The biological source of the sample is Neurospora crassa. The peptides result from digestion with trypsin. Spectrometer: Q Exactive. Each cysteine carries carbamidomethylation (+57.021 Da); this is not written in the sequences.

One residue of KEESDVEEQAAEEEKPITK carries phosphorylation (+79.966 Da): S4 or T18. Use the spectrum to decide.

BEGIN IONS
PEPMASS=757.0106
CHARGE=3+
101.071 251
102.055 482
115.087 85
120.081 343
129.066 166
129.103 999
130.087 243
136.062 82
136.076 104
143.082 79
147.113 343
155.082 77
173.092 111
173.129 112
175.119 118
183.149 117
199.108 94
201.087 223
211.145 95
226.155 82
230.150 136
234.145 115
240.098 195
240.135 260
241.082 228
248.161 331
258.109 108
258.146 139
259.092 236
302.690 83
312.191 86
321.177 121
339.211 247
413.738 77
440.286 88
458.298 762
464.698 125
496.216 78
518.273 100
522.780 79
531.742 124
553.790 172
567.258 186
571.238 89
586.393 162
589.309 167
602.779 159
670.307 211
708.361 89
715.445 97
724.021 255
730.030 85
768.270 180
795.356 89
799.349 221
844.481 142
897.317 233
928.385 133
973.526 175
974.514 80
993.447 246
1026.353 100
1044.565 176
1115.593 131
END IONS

S4 fits y2 at 248.161, y4 at 458.298 and b7 at 897.317; the alternative, T18, fails to. S4 is the site: KEES(+79.97)DVEEQAAEEEKPITK.

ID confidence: 99%
Assigned peaks: y1-H2O = 129.103, y4 = 458.298, imm E = 102.055, y1 = 147.113, y2 = 248.161, b2-H2O = 240.135, imm Q = 101.071, y1-NH3 = 130.087, internal EE = 259.092, b7 = 897.317, internal EE-H2O = 241.082, internal AE = 201.087, b7-H3PO4 = 799.349, b6-H3PO4 = 670.307, internal EQ-H2O = 240.098, b6 = 768.270, y9 = 1044.565, y8 = 973.526, y5 = 586.393, y7 = 844.481, b2 = 258.146, a2 = 230.150, b8-H3PO4 = 928.385, y10 = 1115.593, b8-H3PO4++ = 464.698, internal PI-CO = 183.149, internal AE-CO = 173.092, internal EQ = 258.109, b8 = 1026.353, y6 = 715.445, internal PI = 211.145, b5-H3PO4 = 571.238, y4-H2O = 440.286, internal PIT = 312.191, internal AA-CO = 115.087, internal KP = 226.155, internal AA = 143.082, y9++ = 522.780, y7-H2O++ = 413.738